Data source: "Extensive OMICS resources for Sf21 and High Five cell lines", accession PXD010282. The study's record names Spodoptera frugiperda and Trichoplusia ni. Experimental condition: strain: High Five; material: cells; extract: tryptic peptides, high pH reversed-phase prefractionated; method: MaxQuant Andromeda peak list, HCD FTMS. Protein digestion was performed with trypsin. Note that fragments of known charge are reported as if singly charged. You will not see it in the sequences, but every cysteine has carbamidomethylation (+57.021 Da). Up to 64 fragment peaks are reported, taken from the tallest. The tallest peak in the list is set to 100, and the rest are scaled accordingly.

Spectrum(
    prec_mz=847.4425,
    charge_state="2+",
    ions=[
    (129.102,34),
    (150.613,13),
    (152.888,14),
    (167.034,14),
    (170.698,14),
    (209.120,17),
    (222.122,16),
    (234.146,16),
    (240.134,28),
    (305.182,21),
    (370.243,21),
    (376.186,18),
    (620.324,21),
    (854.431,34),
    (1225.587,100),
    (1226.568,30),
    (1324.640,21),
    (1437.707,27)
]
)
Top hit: KQIVANDASFSDLASK
Confidence: 0.90
PTMs: none | Elemental formula: C73H120N20O26 | Calculated monoisotopic mass: 1692.8683 Da | Mass error: +1.3 ppm | Intensity explained: 71% | Bond coverage: 7 of 15 | Protein match: Peptidyl-prolyl cis-trans isomerase (LOC113499248, A0A7E5W5F6) | Species: Trichoplusia ni | Precursor neutral mass: 1692.870 Da
Assigned peaks: 129.102 (y1-H2O); 234.146 (y2); 240.134 (b2-NH3); 305.182 (y3); 370.243 (b3); 620.324 (y6); 854.431 (y8); 1225.587 (y12); 1324.640 (y13); 1437.707 (y14)